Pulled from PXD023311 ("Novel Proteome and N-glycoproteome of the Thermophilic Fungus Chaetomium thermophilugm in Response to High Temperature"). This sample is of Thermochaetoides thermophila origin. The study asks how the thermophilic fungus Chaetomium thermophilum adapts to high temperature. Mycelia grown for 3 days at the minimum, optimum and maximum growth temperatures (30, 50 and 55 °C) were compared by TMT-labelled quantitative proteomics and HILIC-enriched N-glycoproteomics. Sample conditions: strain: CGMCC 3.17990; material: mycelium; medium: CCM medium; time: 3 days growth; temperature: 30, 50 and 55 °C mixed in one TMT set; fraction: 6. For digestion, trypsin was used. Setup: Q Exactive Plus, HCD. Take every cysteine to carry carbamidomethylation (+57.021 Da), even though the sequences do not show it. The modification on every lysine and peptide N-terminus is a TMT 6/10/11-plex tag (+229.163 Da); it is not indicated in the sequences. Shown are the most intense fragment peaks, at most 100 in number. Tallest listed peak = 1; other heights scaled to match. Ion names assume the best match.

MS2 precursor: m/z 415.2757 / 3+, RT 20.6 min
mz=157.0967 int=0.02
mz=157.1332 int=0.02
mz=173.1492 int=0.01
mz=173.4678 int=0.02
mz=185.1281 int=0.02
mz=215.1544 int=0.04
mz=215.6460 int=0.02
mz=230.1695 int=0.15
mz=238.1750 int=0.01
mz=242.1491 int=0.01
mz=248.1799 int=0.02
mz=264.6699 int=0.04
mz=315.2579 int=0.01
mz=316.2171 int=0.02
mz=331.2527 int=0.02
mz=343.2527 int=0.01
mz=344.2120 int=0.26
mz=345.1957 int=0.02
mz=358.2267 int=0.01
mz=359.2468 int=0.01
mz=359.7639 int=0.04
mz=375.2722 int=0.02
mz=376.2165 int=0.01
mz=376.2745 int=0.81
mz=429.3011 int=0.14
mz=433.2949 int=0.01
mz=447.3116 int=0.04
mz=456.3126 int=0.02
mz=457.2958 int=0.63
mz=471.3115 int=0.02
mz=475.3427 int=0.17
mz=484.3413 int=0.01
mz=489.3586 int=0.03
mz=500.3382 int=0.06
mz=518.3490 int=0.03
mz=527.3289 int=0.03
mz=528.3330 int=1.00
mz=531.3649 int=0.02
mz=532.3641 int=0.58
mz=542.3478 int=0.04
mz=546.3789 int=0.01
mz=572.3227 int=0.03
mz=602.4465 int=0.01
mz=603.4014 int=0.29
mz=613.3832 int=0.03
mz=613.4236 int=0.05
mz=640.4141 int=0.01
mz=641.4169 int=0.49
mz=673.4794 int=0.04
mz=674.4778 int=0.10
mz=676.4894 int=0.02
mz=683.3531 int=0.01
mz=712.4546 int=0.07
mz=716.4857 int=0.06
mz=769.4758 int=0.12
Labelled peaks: 157.0967 internal GV | 157.1332 internal IA-28 | 185.1281 internal IA | 230.1695 whole tag | 238.1750 y2(2+) | 242.1491 internal LAG | 316.2171 a1 | 344.2120 b1 | 359.2468 y1-17 | 376.2745 y1 | 429.3011 a2 | 457.2958 b2 | 475.3427 y2 | 500.3382 a3 | 528.3330 b3 | 532.3641 y3 | 603.4014 y4 | 613.4236 a4 | 641.4169 b4 | 712.4546 b5 | 716.4857 y5 | 769.4758 b6
Peptide: NIALAGVK
Posterior probability: 0.99
Close rivals: n/a
Elemental formula: C51[13C]8H104N12[15N]2O14
Calculated monoisotopic mass: 1242.8066 Da
Precursor error: -1.0 ppm
Share of listed intensity explained: 86%
Cleavages seen: 7 of 7
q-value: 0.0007
Protein's organism: Chaetomium thermophilum
Measured neutral mass: 1242.805 Da
Residues the ladder does not order: none